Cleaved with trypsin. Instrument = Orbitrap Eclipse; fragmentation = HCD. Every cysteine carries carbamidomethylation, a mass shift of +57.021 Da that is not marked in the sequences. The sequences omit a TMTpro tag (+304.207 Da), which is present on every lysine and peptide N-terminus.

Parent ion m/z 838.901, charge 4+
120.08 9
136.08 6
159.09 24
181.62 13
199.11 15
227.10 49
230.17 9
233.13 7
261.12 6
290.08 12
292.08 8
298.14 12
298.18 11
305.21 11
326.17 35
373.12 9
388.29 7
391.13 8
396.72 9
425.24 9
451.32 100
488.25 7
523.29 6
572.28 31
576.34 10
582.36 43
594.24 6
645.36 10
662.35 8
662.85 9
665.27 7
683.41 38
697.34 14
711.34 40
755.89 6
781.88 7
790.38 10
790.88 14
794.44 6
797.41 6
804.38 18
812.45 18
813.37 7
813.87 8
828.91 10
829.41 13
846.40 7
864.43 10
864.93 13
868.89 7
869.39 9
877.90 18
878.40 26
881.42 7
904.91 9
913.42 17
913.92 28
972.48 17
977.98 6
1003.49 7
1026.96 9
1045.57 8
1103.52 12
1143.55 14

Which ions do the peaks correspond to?
451.32 = y1 +K, 582.36 = y2 +M, 683.41 = y3 +T, 812.45 = y4 +E, 972.48 = y5 +C, 1103.52 = y6 +M, 576.34 = b2 +RD, 1003.49 = b5 +S(ph)FI, 711.34 = b9++, 804.38 = b10++ +W, 877.90 = b11++ +M(ox), 913.42 = b12++ +A, 794.44 = y4-H2O, 790.88 = y11-H2O++, 645.36 = b3-H3PO4, 396.72 = b4-H3PO4++, 1143.55 = b7-H2O, 572.28 = b7-H2O++, 662.35 = b9-H3PO4++, 828.91 = b11-H3PO4++, 868.89 = b11-H2O++, 864.43 = b12-H3PO4++, 904.91 = b12-NH3++, 199.11 = internal-TP, 227.10 = internal-PE, 233.13 = internal-PY-CO, 261.12 = internal-PY, 290.08 = internal-CE, 292.08 = internal-MC, 298.14 = internal-APE, 326.17 = internal-PEV, 373.12 = internal-CET-H2O, 391.13 = internal-CET, 425.24 = internal-PEVV, 594.24 = internal-PYWM(ox), 665.27 = internal-PYWM(ox)A, 120.08 = immonium F, 136.08 = immonium Y, 159.09 = immonium W, 305.21 = cleaved tag, 662.85 = b9-H3PO4++ 13C, 829.41 = b11-H3PO4++ 13C, 864.93 = b12-H3PO4++ 13C, 869.39 = b11-H2O++ 13C, 878.40 = b11++ 13C, 913.92 = b12++ 13C

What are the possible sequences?
RDS(ph)FIGTPYWM(ox)APEVVMCETMK
Conf.: highly likely
Other contenders: RDSFIGT(ph)PYWM(ox)APEVVMCETMK (less likely)

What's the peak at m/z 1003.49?
For m/z 1003.49, the assignment is b5: the first 5 residues (RDSFI), charge 1+.